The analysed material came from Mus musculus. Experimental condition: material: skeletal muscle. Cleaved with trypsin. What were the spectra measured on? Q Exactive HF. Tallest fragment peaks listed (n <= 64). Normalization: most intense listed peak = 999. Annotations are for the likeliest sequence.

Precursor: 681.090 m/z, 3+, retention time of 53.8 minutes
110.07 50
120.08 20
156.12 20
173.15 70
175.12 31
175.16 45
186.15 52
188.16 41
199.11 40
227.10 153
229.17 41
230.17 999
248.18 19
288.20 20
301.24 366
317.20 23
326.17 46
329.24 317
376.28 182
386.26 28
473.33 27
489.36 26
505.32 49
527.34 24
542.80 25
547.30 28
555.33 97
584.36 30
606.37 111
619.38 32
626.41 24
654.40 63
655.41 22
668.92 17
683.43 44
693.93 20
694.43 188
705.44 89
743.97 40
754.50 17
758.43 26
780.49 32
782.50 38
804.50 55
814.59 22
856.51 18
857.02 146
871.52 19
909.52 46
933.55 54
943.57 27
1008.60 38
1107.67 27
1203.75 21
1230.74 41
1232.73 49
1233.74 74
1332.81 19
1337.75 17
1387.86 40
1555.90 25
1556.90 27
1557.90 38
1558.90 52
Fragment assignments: y1 +K[TMT6plex] 376.28, y2 +E 505.32, y3 +T 606.37, y4 +V 705.44, y5 +V 804.50, y6 +E 933.55, y8 +PK[TMT6plex] 1387.86, y8 2+ 694.43, y9 2+ +V 743.97, y11 2+ +PE 857.02, b1 +[TMT6plex]-V 329.24, b3 +PE 555.33, b4 +V 654.40, b7 2+ +PK[TMT6plex]E 619.38, b8 2+ +V 668.92, a1 301.24, a3 527.34, a4 626.41, int PE-CO 199.11, int PE 227.10, int PEV 326.17, int PK[TMT6plex]E 584.36, int EVPK[TMT6plex] 683.43, int PEVPK[TMT6plex] 780.49, int PK[TMT6plex]EVV 782.50, int PEVPK[TMT6plex]E 909.52, tag ion 230.17
Possible sequences:
1) [TMT6plex]-VPEVPK[TMT6plex]EVVTEK[TMT6plex] (prob. 0.99)
PTMs: a TMT 6/10/11-plex tag on the N-terminus, a TMT 6/10/11-plex tag on K6 and a TMT 6/10/11-plex tag on K12 | Calculated monoisotopic mass: 2040.2439 Da | Intensity explained: 74% | Bonds covered: 9 of 11 | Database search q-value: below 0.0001 | Source protein: Titin (Ttn, A2ASS6) | Species: Mus musculus | Residues whose order the peaks leave open: P2-E3, P5-K6